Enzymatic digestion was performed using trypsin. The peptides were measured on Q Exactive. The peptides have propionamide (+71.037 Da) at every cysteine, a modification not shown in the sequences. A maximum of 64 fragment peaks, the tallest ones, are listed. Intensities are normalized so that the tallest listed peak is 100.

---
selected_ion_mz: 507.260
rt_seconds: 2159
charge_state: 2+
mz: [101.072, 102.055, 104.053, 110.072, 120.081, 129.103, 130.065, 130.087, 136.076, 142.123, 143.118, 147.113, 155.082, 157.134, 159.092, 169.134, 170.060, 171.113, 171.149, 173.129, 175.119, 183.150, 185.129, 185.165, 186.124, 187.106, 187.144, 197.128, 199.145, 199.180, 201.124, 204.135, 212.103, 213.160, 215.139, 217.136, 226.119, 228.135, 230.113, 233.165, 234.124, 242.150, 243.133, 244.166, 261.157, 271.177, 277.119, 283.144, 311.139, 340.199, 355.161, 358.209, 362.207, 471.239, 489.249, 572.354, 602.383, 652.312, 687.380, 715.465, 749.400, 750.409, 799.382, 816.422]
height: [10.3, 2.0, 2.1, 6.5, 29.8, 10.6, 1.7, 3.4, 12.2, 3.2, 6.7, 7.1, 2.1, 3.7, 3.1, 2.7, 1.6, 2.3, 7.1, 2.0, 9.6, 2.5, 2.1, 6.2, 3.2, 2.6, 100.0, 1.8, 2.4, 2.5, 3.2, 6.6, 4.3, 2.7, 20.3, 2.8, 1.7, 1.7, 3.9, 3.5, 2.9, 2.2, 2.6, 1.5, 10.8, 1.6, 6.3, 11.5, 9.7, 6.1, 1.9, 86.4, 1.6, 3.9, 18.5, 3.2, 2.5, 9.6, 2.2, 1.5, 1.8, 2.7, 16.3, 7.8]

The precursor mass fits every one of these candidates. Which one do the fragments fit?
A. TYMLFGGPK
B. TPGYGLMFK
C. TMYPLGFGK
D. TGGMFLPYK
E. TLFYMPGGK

Option: E; peptide: TLFYMPGGK.

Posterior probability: 99%
Fragment ions: 187.144 -> a2; 358.209 -> y4; 120.081 -> imm(F); 215.139 -> b2; 489.249 -> y5; 799.382 -> y7; 136.076 -> imm(Y); 283.144 -> internal FY-CO; 261.157 -> y3; 129.103 -> y1-H2O; 311.139 -> internal FY; 652.312 -> y6; 147.113 -> y1; 204.135 -> y2; 340.199 -> y4-H2O; 212.103 -> internal PGG; 130.087 -> y1-NH3; 186.124 -> y2-H2O; 187.106 -> y2-NH3; 155.082 -> internal PG; 104.053 -> imm(M); 197.128 -> b2-H2O; 362.207 -> b3